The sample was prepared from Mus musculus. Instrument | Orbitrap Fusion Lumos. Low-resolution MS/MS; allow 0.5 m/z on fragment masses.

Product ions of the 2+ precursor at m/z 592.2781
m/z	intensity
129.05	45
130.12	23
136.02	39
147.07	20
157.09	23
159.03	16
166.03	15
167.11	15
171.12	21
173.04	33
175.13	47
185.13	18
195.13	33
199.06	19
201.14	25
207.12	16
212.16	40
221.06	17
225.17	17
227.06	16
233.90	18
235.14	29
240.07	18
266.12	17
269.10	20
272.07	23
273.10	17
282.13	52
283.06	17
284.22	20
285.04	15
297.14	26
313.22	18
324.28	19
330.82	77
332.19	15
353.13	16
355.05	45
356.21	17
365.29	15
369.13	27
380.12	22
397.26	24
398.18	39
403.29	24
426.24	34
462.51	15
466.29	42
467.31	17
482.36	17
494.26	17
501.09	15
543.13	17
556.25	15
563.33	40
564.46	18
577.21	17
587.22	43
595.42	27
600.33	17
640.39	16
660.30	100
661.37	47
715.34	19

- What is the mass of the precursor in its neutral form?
  (m/z − 1.00728) × 2 = 1182.542 Da.

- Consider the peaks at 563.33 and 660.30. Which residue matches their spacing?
  With a residue mass of 97.05, proline (P) matches the gap of 96.97.

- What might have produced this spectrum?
  GS[+79.9663]LGEPPPPPR
Certainty: 99%
Close rivals: none close

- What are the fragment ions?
  660.30: y6+, 330.82: y6++, 282.13: y5++, 661.37: y6+ iso1, 175.13: y1+, 466.29: y4+, 563.33: y5+, 426.24: b5-H3PO4+, 369.13: y3+, 297.14: b4-H3PO4+, 272.07: y2+, 157.09: y1-H2O+, 240.07: b3-H3PO4+, 564.46: y5+ iso1, 467.31: y4+ iso1

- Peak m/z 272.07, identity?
  Assignment for m/z 272.07: y2+, i.e. the last 2 residues (PR), charge 1+.